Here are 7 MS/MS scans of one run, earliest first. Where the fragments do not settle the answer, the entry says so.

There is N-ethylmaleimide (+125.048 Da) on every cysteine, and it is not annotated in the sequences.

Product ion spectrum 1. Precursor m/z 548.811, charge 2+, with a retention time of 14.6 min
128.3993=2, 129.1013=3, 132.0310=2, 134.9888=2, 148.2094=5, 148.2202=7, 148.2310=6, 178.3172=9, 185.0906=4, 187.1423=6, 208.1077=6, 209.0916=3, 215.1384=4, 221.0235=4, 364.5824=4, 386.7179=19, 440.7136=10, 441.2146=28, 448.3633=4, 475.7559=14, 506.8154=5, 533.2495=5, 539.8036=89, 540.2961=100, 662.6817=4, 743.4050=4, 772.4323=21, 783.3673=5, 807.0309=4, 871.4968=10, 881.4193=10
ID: no peptide assigned

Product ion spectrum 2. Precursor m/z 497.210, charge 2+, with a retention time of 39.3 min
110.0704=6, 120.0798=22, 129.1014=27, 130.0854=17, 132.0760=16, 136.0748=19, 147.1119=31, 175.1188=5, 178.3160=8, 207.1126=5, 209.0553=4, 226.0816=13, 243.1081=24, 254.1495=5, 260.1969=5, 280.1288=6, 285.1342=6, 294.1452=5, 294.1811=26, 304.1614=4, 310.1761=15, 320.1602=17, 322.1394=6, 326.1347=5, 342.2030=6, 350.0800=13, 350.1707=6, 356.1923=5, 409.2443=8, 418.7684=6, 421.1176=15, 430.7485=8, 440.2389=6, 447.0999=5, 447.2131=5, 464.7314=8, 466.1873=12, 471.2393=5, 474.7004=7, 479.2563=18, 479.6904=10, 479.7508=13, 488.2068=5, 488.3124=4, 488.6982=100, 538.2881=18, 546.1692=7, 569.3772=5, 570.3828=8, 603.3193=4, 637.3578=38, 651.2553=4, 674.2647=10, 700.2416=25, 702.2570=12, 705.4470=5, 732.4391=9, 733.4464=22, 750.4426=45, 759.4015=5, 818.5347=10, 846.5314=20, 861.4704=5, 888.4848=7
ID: unassigned

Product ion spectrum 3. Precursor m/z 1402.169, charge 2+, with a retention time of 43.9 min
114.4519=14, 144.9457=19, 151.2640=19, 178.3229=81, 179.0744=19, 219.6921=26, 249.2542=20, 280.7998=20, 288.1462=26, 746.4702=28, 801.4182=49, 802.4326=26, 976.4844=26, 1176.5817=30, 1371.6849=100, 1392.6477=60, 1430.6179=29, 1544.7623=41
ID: unidentified

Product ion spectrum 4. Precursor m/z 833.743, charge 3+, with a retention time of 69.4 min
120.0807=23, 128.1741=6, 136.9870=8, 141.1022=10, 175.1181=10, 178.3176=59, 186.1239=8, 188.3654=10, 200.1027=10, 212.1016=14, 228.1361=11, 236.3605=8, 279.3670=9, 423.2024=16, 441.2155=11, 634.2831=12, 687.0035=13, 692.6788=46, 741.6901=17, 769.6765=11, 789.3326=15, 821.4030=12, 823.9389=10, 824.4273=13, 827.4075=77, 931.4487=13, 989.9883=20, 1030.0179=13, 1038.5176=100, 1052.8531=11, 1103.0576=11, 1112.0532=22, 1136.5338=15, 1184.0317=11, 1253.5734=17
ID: no confident match

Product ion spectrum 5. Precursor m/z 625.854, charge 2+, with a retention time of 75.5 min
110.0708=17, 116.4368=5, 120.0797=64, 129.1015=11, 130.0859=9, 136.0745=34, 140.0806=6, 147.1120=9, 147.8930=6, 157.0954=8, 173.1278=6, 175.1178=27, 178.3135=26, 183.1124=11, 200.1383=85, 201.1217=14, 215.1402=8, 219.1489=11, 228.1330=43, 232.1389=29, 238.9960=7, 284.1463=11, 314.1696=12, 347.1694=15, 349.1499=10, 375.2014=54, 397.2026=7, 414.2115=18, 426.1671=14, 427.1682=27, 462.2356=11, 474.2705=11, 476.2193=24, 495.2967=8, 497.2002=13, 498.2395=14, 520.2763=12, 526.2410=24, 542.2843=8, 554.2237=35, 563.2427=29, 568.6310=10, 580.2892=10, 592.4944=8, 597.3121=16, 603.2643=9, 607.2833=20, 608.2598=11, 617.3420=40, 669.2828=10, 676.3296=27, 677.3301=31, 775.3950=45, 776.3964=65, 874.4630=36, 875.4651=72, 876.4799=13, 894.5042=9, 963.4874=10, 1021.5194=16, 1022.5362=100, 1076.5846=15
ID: not identified

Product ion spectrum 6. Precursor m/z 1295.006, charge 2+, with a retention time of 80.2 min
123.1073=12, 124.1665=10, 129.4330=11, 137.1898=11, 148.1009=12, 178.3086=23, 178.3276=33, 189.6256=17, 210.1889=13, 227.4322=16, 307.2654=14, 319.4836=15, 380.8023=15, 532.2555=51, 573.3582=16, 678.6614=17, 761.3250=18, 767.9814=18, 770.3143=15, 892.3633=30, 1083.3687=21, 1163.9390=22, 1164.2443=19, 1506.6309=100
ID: MMESMGGGGGGMPDMSALMNDPEMR (tentative)
Peak annotations: [(532.2555, "y4"), (761.3250, "y6"), (892.3633, "y7"), (1506.6309, "y13"), (1083.3687, "b12")]

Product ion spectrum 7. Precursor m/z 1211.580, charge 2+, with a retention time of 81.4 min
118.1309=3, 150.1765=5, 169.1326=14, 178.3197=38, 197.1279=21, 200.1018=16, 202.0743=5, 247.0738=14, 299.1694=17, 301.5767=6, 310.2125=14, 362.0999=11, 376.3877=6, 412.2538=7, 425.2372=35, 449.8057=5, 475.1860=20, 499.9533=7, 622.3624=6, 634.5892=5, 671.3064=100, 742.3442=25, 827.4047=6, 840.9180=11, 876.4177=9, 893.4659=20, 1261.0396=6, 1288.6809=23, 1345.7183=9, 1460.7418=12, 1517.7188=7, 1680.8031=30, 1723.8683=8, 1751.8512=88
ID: no peptide assigned

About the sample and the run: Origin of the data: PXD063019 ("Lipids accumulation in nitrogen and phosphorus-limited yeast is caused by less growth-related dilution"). Species listed for the study: Yarrowia lipolytica and Rhodotorula toruloides. Recorded for this sample: strain: IFO0880; material: cells; method: label-free data-dependent acquisition, Orbitrap Fusion Lumos. Protein cleavage by trypsin. Ions fragmented via HCD.